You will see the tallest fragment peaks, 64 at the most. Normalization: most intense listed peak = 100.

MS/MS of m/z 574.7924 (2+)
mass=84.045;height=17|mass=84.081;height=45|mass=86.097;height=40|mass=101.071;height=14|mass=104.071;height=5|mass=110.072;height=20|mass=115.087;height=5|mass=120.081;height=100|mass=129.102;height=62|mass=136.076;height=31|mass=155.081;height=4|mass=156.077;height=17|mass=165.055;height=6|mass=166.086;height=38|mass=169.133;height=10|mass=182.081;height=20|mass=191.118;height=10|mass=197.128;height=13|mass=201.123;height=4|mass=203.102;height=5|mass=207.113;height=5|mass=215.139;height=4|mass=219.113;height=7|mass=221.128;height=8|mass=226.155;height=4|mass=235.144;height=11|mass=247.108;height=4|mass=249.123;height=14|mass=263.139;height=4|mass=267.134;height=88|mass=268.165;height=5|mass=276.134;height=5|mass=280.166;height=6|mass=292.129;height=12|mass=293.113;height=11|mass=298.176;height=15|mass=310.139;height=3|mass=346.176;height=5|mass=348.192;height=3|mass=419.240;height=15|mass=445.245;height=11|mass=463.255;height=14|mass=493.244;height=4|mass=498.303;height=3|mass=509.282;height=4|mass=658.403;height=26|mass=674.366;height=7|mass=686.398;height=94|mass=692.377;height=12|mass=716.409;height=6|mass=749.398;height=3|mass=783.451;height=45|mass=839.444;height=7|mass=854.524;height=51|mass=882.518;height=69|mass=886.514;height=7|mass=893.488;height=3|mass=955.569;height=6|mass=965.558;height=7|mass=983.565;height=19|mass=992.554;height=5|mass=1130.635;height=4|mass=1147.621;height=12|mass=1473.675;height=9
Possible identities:
* FAKPFTFQY, probability 0.99
Formula: C59H77N11O13
Monoisotopic mass: 1147.5702 Da
Share of listed intensity explained: 26%
Backbone bonds with an ion: 4 of 8
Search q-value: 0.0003
Protein's organism: Homo sapiens
Residues the ladder does not order: F1-A2, K3-T6
Fragment assignments: imm(Q-NH3) = 84.045 | imm(K-NH3) = 84.081 | imm(Q) = 101.071 | imm(F) = 120.081 | imm(Y) = 136.076 | y1 = 182.081 | a2 = 191.118 | b2 = 219.113 | y2-H2O = 292.129 | y2-NH3 = 293.113 | y2 = 310.139 | b6-H2O = 674.366 | b6 = 692.377 | b7 = 839.444
Likely co-fragmented peptide: YVRPGLPVTF/2 at m/z 574.83, with y1 = 166.086 | b2 = 263.139 | y2 = 267.134 | b3 = 419.240 | y4 = 463.255 | b6 = 686.398 | b7 = 783.451 | b8 = 882.518 | y8 = 886.514 | b9 = 983.565

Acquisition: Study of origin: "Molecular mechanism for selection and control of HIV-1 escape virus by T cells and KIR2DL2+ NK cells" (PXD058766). Species in the dataset: Homo sapiens and Human immunodeficiency virus 1. Conditions of this sample: strain: CD4.221-C*12:02; material: B lymphoblastoid cells; treatment: HIV-1 NL4-3 PolV472A infection; genotype: virus Pol V472A mutant; time: 3 days post infection; extract: HLA class I peptides (W6/32 immunoprecipitation); fraction: even fraction pool. These peptides were analyzed without prior protease digestion. Instrument used: Q Exactive HF.